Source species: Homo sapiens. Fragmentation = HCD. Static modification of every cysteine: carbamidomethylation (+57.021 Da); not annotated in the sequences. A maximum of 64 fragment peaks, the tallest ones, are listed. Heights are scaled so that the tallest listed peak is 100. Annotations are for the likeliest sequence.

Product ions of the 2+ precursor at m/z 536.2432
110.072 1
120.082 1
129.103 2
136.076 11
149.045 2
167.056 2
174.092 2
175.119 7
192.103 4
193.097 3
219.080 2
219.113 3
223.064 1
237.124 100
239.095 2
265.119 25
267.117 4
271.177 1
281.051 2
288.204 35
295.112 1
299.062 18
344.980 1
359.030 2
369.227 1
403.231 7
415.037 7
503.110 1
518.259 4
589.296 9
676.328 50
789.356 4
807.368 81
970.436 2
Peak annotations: y1 175.119 | y2 288.204 | y3 403.231 | y4 518.259 | y5 589.296 | y6 676.328 | y7 807.368 | y8 970.436 | b2 265.119 | y2-NH3 271.177 | y7-H2O 789.356 | a2 237.124 | internal-MS 219.080 | internal-YM-CO 267.117 | internal-YM 295.112 | Imm-Y 136.076
Candidate: TYMSADDLR - 99%
Chemical formula: C44H70N12O17S
Monoisotopic mass: 1070.4703 Da
Mass error: +1.5 ppm
Matched intensity: 86%
Backbone bonds with an ion: 8 of 8
Precursor neutral mass: 1070.472 Da